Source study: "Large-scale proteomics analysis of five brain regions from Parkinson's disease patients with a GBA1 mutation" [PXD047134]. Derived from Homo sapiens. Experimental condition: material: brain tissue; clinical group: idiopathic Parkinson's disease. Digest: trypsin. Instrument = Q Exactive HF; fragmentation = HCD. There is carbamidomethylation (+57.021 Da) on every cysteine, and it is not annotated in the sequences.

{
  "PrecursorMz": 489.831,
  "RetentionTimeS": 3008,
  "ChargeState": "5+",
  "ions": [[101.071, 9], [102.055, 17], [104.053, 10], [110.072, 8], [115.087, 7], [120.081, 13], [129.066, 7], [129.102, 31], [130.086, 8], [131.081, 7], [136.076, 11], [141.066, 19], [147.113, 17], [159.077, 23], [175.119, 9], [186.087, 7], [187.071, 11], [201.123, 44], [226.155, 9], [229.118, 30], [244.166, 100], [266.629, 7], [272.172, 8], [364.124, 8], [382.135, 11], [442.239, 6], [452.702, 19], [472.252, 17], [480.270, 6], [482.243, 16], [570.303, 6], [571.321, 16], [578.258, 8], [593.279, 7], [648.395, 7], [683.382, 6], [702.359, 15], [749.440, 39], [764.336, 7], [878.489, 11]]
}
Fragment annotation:
y1 +K	147.113
y4 +SHA	442.239
y5 +Q	570.303
y6 +L	683.382
b2 +GE	187.071
y1-H2O	129.102
y1-NH3	130.086
y2-NH3	201.123
a2	159.077
imm. Q	101.071
imm. E	102.055
imm. H	110.072
Top candidate: GEGTEEAECKKDDALELQSHAK
Match confidence: low, 60%
Measured neutral mass: 2444.119 Da
Probable second peptide in the scan: EHDPVGQMVNNPK [z=3] - y2 244.166, b3 382.135, y4 472.252, y5 571.321, b5 578.258, y6 702.359